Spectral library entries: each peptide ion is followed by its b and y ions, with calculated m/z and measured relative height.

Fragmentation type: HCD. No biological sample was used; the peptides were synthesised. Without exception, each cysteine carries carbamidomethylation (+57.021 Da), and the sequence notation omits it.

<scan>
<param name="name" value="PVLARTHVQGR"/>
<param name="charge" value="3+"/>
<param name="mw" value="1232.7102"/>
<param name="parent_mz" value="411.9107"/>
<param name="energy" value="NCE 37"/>
<Mz>697.374 596.326 568.836 519.302 462.760 459.267 360.199 349.191 232.140 197.128 175.119</Mz>
<rel>26 19 59 95 11 21 21 8 8 18 100</rel>
<annotation>"y6" "y5" "y10++" "y9++" "y8++" "y4" "y3" "y6++" "y2" "b2" "y1"</annotation>
</scan>

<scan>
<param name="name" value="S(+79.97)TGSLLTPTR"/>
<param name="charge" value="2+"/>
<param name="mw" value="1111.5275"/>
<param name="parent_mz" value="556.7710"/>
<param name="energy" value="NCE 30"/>
<Mz>945.536 844.489 787.467 700.435 587.351 474.267 413.107 394.237 373.219 294.179 276.167 269.053 175.119</Mz>
<rel>4 33 100 36 83 71 3 1 47 2 4 7 14</rel>
<annotation>"y9" "y8" "y7" "y6" "y5" "y4" "b4" "y7++" "y3" "y5++" "y2" "b2" "y1"</annotation>
</scan>

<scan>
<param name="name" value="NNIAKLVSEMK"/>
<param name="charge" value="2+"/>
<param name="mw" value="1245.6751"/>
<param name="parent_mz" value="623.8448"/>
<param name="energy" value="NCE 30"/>
<Mz>1100.577 1018.597 969.536 905.512 834.475 753.462 706.380 593.296 566.823 509.802 494.228 413.214 342.177 278.153 229.093 147.113</Mz>
<rel>6 33 26 96 40 4 44 25 15 15 23 20 49 50 100 56</rel>
<annotation>"b10" "y9" "b9" "y8" "y7" "b7" "y6" "y5" "y10++" "y9++" "y4" "b4" "b3" "y2" "b2" "y1"</annotation>
</scan>